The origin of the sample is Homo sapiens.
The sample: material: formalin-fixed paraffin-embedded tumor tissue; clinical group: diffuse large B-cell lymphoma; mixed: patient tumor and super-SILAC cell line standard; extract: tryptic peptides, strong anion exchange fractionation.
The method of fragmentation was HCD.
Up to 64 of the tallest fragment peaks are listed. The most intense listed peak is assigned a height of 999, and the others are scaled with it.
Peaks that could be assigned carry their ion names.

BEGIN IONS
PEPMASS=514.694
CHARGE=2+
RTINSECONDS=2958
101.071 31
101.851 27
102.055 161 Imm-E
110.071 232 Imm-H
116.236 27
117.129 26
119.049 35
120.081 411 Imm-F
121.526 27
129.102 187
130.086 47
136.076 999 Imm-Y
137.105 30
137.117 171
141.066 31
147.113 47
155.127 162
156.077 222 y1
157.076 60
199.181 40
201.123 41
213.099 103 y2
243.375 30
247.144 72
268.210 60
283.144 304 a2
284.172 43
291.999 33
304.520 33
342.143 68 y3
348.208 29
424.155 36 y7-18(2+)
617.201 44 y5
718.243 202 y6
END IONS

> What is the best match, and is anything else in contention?
YFTC[Carbamidomethyl]DEGH
Chance of being right: 98%